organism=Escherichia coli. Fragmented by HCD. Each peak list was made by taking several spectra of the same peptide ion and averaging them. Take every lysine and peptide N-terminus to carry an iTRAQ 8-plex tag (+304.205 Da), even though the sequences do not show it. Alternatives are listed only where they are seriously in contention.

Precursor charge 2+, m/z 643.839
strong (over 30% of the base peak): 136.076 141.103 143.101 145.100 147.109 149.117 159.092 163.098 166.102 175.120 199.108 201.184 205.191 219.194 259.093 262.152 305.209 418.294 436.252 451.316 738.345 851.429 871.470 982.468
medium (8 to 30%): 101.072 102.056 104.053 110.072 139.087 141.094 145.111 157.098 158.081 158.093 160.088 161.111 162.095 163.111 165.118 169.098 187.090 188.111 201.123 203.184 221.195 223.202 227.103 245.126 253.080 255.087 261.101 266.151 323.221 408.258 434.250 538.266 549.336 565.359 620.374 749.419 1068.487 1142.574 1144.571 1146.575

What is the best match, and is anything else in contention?
MIAEFESR
Chance of being right: 0.99

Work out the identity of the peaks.
102.056 = imm(E), 104.053 = imm(M), 158.093 = y1-NH3, 175.120 = y1, 245.126 = y2-NH3, 262.152 = y2, 305.209 = intact tag, 408.258 = a1, 436.252 = b1, 538.266 = y4, 549.336 = b2, 620.374 = b3, 738.345 = y6, 749.419 = b4, 851.429 = y7

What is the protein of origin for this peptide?
Uncharacterized protein YfcL (yfcL, P64540), residues 1 to 8.

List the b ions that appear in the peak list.
b1, b2, b3 and b4.

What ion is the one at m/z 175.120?
That's y1 at m/z 175.120, in other words the last residue (R), charge 1+.

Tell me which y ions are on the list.
y1, y2, y4, y6 and y7.